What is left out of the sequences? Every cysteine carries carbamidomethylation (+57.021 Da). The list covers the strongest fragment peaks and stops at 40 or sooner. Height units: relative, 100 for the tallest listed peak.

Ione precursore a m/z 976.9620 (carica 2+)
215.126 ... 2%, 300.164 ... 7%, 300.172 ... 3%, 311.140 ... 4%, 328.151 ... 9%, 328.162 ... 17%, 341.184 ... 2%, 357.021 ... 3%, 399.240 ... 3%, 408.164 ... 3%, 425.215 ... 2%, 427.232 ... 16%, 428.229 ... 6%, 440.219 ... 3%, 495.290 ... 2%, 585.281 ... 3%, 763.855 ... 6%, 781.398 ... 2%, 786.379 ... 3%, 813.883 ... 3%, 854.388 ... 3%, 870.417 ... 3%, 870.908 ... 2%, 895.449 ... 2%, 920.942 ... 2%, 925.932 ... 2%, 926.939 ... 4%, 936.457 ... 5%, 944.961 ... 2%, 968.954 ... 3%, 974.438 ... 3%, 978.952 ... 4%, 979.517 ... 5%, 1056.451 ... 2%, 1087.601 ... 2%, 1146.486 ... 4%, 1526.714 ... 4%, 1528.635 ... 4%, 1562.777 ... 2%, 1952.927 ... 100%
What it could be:
- NVNVPFDICNQEM[Oxidation]TKK: fairly high
Modifications: oxidation on M13; Calculated mass: 1951.9132 Da; Bond coverage: 4 of 15; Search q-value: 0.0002; Measured neutral mass: 1951.909 Da; Stretches of unproven order: N1-V2, P5-D7, I8-K16
Annotated peaks: 1952.927: p+ | 328.162: b3+ | 427.232: b4+ | 300.164: a3+ | 763.855: y12++ | 1526.714: y12+ | 311.140: b3-NH3+ | 786.379: b7+ | 870.417: y14++

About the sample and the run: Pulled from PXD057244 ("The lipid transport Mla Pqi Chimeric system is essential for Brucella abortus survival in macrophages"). Sample: Brucella abortus. Cells lysed with DDM buffer and sonicated; avidin blocking; MpcA-StrepTag affinity purification on MagStrep XT beads; FASP tryptic digestion; LC-MS/MS on a timsTOF Pro. Sample details: material: cell lysate; extract: Strep-tag affinity pull-down of MpcA (MagStrep XT beads). Protease: trypsin. Instrument used: timsTOF Pro.